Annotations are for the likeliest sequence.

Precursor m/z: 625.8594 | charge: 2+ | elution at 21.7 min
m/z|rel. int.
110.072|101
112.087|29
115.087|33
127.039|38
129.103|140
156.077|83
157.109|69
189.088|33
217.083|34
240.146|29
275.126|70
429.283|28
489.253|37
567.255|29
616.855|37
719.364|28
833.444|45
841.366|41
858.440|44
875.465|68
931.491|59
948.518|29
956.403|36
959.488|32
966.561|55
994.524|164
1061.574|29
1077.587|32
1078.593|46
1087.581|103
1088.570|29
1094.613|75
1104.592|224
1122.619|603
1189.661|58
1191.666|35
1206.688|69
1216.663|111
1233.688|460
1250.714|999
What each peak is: 966.561 is y7; 1094.613 is y8; 719.364 is b5; 875.465 is b6; 129.103 is y1-H2O; 1077.587 is y8-NH3; 858.440 is b6-NH3; 959.488 is b7-NH3; 1087.581 is b8-NH3; 616.855 is parent-H2O(2+); 1250.714 is parent; 112.087 is imm(R-NH3)
Putative IDs:
- RQFWTRTKK (almost certain, 99%)
Mods: none
Formula: C57H91N19O13
Calculated mass: 1249.7044 Da
Backbone bonds with an ion: 4 of 8
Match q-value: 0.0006
Protein's organism: Homo sapiens
Precursor neutral mass: 1249.704 Da
Order not shown by the fragments: F3-T5, T7-K9

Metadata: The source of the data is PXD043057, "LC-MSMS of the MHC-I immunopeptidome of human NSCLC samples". The specimen is from Homo sapiens. Experimental condition: material: lung tumor tissue; clinical group: non-small cell lung carcinoma; extract: MHC class I immunoprecipitation (W6/32), eluted peptides. The experiment did not involve protease digestion of the sample. Analysis was carried out on orbitrap.